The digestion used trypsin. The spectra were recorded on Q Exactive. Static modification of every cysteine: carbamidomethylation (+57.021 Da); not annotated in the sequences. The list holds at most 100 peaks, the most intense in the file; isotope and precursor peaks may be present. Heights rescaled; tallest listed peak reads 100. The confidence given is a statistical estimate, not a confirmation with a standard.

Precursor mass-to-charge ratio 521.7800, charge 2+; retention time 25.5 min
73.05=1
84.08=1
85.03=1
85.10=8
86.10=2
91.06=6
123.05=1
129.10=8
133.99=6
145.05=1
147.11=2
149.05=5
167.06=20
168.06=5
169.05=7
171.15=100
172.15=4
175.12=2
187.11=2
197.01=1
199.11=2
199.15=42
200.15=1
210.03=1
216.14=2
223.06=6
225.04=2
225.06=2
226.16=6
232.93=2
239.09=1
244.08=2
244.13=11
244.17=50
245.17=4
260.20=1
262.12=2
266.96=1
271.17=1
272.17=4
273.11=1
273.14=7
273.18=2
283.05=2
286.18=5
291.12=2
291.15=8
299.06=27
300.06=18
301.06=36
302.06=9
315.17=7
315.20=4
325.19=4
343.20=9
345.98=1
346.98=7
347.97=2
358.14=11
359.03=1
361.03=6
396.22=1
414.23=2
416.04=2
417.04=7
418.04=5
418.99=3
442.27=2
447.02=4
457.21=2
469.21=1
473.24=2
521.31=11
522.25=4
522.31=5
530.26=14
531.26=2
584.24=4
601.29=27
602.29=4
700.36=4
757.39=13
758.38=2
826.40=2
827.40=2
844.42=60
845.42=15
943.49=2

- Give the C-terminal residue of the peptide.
  That is lysine (K).

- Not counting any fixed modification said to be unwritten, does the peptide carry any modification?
  Negative.

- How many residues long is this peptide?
  It has 11 residues.

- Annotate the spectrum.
  84.08 is K-17 immonium | 129.10 is y(1)-18 | 147.11 is y(1) | 171.15 is a(2) | 172.15 is a(2) isotope | 187.11 is internal VS | 199.15 is b(2) | 200.15 is b(2) isotope | 226.16 is y(2)-18 | 244.13 is internal VSG | 244.17 is y(2) | 245.17 is y(2) isotope | 286.18 is b(3) | 315.17 is internal SGVA | 315.20 is a(4) | 325.19 is b(4)-18 | 343.20 is b(4) | 358.14 is internal AGND | 442.27 is b(5) | 473.24 is y(4) | 530.26 is y(5) | 601.29 is y(6) | 602.29 is y(6) isotope | 700.36 is y(7) | 757.39 is y(8) | 826.40 is y(9)-18 | 827.40 is y(9)-18 isotope | 844.42 is y(9) | 845.42 is y(9) isotope | 943.49 is y(10)

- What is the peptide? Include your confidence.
  VVSGVAGNDPK
Est. probability: 99%
Also possible: none in contention